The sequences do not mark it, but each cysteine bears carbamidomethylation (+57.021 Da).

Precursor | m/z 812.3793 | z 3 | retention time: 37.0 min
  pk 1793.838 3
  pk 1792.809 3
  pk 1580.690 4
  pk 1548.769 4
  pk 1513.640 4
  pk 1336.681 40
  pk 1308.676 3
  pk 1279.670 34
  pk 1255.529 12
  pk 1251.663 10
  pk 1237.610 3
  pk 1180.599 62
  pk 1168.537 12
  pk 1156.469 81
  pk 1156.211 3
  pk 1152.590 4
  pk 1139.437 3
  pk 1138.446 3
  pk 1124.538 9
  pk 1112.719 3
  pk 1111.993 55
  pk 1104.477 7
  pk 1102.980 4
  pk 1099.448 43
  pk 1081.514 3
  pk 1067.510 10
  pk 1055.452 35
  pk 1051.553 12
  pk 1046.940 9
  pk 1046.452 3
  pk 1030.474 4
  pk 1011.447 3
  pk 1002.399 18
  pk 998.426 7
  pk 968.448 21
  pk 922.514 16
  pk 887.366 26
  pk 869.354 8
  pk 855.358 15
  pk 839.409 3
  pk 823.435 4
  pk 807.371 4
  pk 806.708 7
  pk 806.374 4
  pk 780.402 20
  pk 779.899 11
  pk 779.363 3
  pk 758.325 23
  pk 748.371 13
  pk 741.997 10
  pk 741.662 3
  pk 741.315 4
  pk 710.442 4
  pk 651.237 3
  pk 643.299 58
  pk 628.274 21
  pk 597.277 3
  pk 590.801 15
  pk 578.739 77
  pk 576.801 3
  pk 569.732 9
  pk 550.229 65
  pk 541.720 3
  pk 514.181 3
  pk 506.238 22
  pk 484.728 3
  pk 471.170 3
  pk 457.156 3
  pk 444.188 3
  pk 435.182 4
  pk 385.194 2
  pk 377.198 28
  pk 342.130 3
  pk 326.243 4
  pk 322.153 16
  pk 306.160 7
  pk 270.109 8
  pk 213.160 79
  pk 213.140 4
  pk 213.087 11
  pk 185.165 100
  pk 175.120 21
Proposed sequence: VLINNRPDEEVGPDEDHEAMR
Confidence: 0.99
Elemental formula: C100H159N31O38S
Theoretical neutral mass: 2434.1183 Da
Matched intensity: 85%
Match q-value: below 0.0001
Residues whose order the peaks leave open: N5-D8
Annotated peaks: 175.120 = y1 | 306.160 = y2 | 377.198 = y3 | 506.238 = y4 | 643.299 = y5 | 322.153 = y5^2+ | 758.325 = y6 | 887.366 = y7 | 444.188 = y7^2+ | 1002.399 = y8 | 1099.448 = y9 | 550.229 = y9^2+ | 1156.469 = y10 | 578.739 = y10^2+ | 1255.529 = y11 | 628.274 = y11^2+ | 1513.640 = y13 | 998.426 = y17^2+ | 1055.452 = y18^2+ | 1111.993 = y19^2+ | 741.662 = y19^3+ | 1168.537 = y20^2+ | 779.363 = y20^3+ | 213.160 = b2 | 326.243 = b3 | 922.514 = b8 | 1051.553 = b9 | 1180.599 = b10 | 590.801 = b10^2+ | 1279.670 = b11 | 1336.681 = b12 | 1548.769 = b14 | 839.409 = b15^2+ | 869.354 = y7-H2O | 435.182 = y7-H2O^2+ | 541.720 = y9-NH3^2+ | 1139.437 = y10-NH3 | 569.732 = y10-H2O^2+ | 1046.452 = y18-H2O^2+ | 1046.940 = y18-NH3^2+ | 1102.980 = y19-H2O^2+ | 185.165 = a2 | 806.374 = precursor-H2O^3+ | 806.708 = precursor-NH3^3+ | 213.087 = int(PD) | 270.109 = int(GPD) | 342.130 = int(PDE) | 385.194 = int(NNR) | 457.156 = int(PDED) | 471.170 = int(PDEE)

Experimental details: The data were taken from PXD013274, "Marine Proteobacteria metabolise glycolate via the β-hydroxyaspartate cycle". Organism of origin: Paracoccus denitrificans PD1222. Sample conditions: strain: PD1222; material: cells; time: mid-exponential phase; extract: SDS lysate, tryptic peptides (SP3). The peptides result from digestion with trypsin. Recorded on Q Exactive.